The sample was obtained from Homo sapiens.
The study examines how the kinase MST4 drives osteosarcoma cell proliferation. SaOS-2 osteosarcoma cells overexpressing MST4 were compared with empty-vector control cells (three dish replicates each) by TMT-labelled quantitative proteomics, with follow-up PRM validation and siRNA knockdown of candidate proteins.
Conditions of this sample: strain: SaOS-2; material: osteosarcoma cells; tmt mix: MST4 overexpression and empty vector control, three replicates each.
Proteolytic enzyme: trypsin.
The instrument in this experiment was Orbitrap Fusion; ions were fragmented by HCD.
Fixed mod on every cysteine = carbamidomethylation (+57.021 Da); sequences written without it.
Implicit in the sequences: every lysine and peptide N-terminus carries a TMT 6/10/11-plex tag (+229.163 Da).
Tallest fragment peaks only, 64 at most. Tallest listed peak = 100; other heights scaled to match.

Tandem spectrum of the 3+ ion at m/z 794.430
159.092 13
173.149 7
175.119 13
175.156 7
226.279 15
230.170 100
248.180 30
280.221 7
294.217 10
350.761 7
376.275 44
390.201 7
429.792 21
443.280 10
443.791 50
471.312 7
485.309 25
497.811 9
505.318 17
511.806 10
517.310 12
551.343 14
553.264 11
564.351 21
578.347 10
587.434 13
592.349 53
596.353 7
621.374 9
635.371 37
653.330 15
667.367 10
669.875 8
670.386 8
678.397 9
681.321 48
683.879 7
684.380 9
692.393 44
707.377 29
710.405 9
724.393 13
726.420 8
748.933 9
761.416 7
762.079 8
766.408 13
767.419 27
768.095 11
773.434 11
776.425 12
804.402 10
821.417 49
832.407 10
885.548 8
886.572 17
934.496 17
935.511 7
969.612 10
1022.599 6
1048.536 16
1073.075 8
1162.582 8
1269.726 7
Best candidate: KLGEM[+15.9949]WNNLNDSEK, 99%
Modified residues: oxidation on M5 | Elemental formula: C95[13C]12H172N23[15N]3O32S | Calculated mass: 2380.2665 Da | Explained intensity: 47% | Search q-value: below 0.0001 | Protein's organism: Homo sapiens | Neutral mass: 2380.268 Da
Ions assigned: cleaved tag = 230.170 | y3 = 592.349 | b4^2 = 443.791 | y5 = 821.417 | y1 = 376.275 | y4 = 707.377 | y2 = 505.318 | y6 = 934.496 | b4 = 886.572 | y7 = 1048.536 | b8^2 = 724.393 | W immonium = 159.092 | b1 = 587.434 | b5^2 = 517.310 | b5-CH4SO = 969.612 | b1^2 = 294.217 | b7^2 = 667.367 | y5-NH3 = 804.402 | y8 = 1162.582 | b2^2 = 350.761 | b7-CH4SO = 1269.726